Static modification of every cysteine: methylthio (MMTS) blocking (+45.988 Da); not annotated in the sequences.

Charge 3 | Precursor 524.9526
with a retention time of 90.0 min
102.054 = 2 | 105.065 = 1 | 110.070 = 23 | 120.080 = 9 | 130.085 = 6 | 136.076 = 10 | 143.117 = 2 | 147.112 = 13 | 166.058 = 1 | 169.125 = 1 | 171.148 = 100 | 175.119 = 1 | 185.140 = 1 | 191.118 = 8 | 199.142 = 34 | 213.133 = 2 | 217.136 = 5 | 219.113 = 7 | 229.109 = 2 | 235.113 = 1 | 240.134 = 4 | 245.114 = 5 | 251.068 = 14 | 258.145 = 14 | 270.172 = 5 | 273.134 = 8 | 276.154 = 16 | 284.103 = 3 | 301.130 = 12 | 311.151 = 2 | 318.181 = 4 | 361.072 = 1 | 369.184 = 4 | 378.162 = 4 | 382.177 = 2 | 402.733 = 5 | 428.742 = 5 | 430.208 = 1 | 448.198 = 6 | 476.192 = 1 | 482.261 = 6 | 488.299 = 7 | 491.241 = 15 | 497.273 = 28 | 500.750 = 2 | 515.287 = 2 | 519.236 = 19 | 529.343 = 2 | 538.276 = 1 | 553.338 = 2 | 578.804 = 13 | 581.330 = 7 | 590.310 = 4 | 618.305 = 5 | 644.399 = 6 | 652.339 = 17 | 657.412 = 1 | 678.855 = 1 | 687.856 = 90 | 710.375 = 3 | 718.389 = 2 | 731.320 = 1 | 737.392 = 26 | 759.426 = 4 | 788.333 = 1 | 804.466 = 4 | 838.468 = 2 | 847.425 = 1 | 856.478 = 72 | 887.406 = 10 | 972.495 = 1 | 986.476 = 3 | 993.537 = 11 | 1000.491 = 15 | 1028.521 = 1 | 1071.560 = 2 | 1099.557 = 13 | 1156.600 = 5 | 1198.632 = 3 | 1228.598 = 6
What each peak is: 102.054 -> imm E; 110.070 -> imm H; 120.080 -> imm F; 130.085 -> y1-NH3; 136.076 -> imm Y; 147.112 -> y1; 171.148 -> a2; 191.118 -> internal AF-CO; 199.142 -> b2; 219.113 -> internal AF; 258.145 -> y2-H2O; 273.134 -> internal YH-CO; 276.154 -> y2; 301.130 -> internal YH; 318.181 -> internal VAF; 382.177 -> internal AFY; 428.742 -> y8²⁺; 448.198 -> internal FYH; 482.261 -> internal PDGVL; 497.273 -> y9²⁺; 519.236 -> internal AFYH; 578.804 -> y10²⁺; 581.330 -> internal PDGVLV; 644.399 -> y6; 652.339 -> y11²⁺; 678.855 -> y12-H2O²⁺; 687.856 -> y12²⁺; 737.392 -> y13²⁺; 759.426 -> y7; 838.468 -> y8-H2O; 856.478 -> y8; 986.476 -> b9; 993.537 -> y9; 1156.600 -> y10; 1198.632 -> b11
Rank 1: VVAFYHPDGVLVEK
Chance of being right: 99%
Runners-up: none close
Mods: none; Formula: C75H113N17O20; Monoisotopic mass: 1571.8348 Da; Precursor error: +0.8 ppm; Bond coverage: 12 of 13; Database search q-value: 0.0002; Protein: DUF4440 domain-containing protein (HPBE_LOCUS10279, A0A183FR50); Residues: 6-19; Taxon: Heligmosomoides polygyrus; Cleavage: one end was not made by the enzyme; Stretches of unproven order: V10-L11

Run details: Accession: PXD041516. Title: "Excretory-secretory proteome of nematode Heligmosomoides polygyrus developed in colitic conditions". The origin of the sample is Heligmosomoides polygyrus bakeri. Conditions of this sample: material: excretory-secretory products; time: L4 stage (6 days post infection). Cleavage enzyme: trypsin. These spectra were measured on LTQ Orbitrap Elite.